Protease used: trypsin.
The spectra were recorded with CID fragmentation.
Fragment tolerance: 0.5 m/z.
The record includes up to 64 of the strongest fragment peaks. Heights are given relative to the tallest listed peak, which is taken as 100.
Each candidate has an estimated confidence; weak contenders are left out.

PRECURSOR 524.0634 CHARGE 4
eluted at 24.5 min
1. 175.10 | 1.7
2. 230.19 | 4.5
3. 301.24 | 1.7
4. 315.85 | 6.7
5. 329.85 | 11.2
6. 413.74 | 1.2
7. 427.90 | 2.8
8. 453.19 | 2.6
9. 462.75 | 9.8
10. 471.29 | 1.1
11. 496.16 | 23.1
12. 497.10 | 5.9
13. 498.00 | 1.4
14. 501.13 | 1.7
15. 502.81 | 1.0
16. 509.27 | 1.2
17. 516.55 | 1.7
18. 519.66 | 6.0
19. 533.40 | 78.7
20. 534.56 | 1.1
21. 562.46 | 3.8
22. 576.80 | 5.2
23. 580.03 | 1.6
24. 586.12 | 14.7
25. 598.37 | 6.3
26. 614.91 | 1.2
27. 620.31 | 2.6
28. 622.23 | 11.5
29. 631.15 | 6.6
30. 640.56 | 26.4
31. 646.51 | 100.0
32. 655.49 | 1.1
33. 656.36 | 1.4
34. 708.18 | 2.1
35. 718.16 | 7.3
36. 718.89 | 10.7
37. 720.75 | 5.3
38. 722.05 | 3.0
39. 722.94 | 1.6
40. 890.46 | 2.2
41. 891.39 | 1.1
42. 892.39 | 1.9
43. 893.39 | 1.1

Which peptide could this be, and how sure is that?
(+229.16)-AK(+229.16)PVSSK(+229.16)PDSAYR (0.99)

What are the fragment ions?
533.40 -> y7 2+, 640.56 -> b12 3+ or b2-H2O, 496.16 -> y4, 586.12 -> b11 3+, 329.85 -> b2 2+, 718.89 -> y11 2+, 462.75 -> b7 3+, 519.66 -> precursor-H2O 4+, 497.10 -> y4 iso1, 576.80 -> y8 2+, 562.46 -> b10 3+, 427.90 -> b4 2+, 620.31 -> y9 2+, 708.18 -> y6

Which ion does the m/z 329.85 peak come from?
m/z 329.85 is due to b2 2+, that is, the first 2 residues (AK), charge 2+.

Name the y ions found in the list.
y4, y6, y7, y8, y9 and y11.

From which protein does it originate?
Fatty acid CoA ligase Acsl3 (Acsl3, Q9CZW4), residues 57 to 69.